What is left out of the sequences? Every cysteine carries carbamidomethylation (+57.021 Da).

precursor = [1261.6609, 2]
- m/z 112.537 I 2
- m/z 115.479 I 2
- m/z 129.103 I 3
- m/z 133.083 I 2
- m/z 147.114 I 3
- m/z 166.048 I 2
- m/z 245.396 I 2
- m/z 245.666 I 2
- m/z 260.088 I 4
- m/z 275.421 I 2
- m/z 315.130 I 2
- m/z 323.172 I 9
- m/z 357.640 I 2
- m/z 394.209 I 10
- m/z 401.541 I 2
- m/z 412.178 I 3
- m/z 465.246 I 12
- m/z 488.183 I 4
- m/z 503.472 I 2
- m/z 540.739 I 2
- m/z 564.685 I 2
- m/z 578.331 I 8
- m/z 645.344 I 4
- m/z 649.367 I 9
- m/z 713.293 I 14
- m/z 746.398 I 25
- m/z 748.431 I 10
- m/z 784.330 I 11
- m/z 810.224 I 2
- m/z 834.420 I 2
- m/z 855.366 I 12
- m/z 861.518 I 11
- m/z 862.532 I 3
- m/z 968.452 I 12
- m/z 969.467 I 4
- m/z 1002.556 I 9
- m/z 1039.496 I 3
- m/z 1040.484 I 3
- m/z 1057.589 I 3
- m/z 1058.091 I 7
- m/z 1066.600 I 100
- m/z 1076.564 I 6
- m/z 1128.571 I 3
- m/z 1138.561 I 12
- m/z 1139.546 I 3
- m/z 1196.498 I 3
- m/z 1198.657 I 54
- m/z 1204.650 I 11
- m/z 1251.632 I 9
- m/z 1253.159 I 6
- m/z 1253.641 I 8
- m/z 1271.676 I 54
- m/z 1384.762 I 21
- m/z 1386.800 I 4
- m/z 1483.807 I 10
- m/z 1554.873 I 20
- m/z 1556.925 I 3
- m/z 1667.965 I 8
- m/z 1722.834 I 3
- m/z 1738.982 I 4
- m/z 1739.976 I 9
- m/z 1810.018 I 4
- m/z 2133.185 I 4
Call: N[Deamidated]SGMPPGAAAIAVLPVTLDTPMNRK
Estimated confidence: 99%
Elemental formula: C109H184N30O34S2
Calculated mass: 2521.3033 Da
Share of listed intensity explained: 66%
Backbone bonds with an ion: 13 of 24
Species: Homo sapiens
Measured neutral mass: 2521.307 Da
Order not fixed by the main ion series: N1-G3, P6-A8, P15-D19, P21-R24
Marked peaks:
mz,ion
129.103,y1-H2O
147.114,y1
260.088,b3
323.172,PPGA internal
394.209,PPGAA internal
465.246,PPGAAA internal
488.183,b5
645.344,y5
713.293,b8
746.398,y6
784.330,b9
855.366,b10
968.452,b11
1039.496,b12
1057.589,y21-H2O++
1058.091,y21-NH3++
1066.600,y21++
1138.561,b13
1251.632,b14
1253.159,precursor-NH3++
1271.676,y11
1384.762,y12
1483.807,y13
1554.873,y14
1667.965,y15
1738.982,y16
1810.018,y17

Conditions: The sample comes from Homo sapiens. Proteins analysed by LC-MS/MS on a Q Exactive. The sample: method: Q Exactive, LC-MS/MS. Digestion enzyme: trypsin. Fragment ions were generated by HCD.